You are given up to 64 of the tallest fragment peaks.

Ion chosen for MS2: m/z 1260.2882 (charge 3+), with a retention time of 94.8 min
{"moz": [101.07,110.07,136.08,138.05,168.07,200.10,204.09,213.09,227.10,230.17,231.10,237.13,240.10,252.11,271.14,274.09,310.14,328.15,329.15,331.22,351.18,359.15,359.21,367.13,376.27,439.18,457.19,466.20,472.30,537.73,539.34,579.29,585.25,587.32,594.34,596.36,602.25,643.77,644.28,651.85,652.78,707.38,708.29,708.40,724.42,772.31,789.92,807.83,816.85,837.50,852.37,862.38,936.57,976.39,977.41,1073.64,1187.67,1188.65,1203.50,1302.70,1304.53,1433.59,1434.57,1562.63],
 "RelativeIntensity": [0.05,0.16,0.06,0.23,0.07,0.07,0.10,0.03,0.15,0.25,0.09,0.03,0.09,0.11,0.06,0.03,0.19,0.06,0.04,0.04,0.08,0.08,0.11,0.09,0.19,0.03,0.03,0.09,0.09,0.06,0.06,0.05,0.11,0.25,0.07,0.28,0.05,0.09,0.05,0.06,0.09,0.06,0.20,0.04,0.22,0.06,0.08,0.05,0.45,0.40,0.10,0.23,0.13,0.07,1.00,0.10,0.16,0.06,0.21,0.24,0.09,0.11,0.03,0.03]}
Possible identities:
1. [TMT6plex]-ELDC[Carbamidomethyl]DDPETEQAALVAVDYIN[Deamidated]NHVLQGYK[TMT6plex] (0.70)
2. [TMT6plex]-ELDC[Carbamidomethyl]DDPETEQAALVAVDYINN[Deamidated]HVLQGYK[TMT6plex] (0.30)
Too few site-determining ions to place the modification firmly.
Protein match: Alpha-2-HS-glycoprotein (AHSG, A0ABI7YYG7); Species: Felis catus; Measured neutral mass: 3777.843 Da
Assignments (first sequence): 101.07 imm. Q, 110.07 imm. H, 136.08 imm. Y, 200.10 int QA, 213.09 int DP, 227.10 int PE, 230.17 whole tag, 231.10 int ET, 237.13 int HV, 252.11 int NH, 271.14 int QAA, 310.14 int PET-H2O, 328.15 int PET, 329.15 int EQA, 331.22 a1, 351.18 int NHV, 359.15 int TEQ, 359.21 b1, 367.13 int N[Deamidated]NH, 376.27 y1, 457.19 int PETE, 466.20 int N[Deamidated]NHV, 472.30 b2, 539.34 y2, 585.25 int PETEQ, 587.32 b3, 594.34 y8++, 596.36 y3, 651.85 y9++, 708.40 y10++, 724.42 y4, 789.92 y11++, 837.50 y5, 862.38 b5, 936.57 y6, 977.41 b6, 1073.64 y7, 1187.67 y8, 1203.50 b8, 1302.70 y9, 1433.59 b10

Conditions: The sample was taken from Felis catus. The study looks for serum protein biomarkers of feline primary cardiomyopathy with congestive heart failure. Serum from cats with cardiomyopathy and congestive heart failure, cats with asymptomatic cardiomyopathy and healthy cats was compared by TMT-based quantitative proteomics. Each run is a TMT sixplex pool of five samples plus a pooled internal standard. Sample details: material: serum. Protein digestion was performed with trypsin. What were the spectra measured on? Q Exactive.